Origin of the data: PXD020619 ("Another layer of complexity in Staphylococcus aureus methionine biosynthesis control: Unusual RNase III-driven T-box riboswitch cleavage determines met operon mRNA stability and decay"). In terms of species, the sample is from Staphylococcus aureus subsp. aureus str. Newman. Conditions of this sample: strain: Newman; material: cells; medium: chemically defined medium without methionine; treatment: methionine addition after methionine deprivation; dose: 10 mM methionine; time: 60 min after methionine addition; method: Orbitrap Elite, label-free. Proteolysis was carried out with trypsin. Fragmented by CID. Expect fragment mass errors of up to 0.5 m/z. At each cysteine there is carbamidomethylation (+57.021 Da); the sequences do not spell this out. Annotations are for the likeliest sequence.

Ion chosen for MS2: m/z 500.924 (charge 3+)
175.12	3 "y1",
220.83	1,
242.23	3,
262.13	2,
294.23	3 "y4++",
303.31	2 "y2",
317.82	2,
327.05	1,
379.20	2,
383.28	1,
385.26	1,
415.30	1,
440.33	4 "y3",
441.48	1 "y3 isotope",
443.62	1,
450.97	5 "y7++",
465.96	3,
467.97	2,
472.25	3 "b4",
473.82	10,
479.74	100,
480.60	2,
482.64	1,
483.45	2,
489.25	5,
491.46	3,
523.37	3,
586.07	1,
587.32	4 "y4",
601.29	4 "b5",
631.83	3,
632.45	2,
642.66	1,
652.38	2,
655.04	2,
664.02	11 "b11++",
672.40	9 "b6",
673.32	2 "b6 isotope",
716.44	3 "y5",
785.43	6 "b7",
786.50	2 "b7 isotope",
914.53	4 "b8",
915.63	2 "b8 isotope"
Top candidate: SLRDEALEM(ox)HKR
Probability: 99%
Close rivals: none
PTMs: oxidation on M9
Chemical formula: C61H105N21O21S
Monoisotopic mass: 1499.7515 Da
Bond coverage: 8 of 11
Taxon: Staphylococcus aureus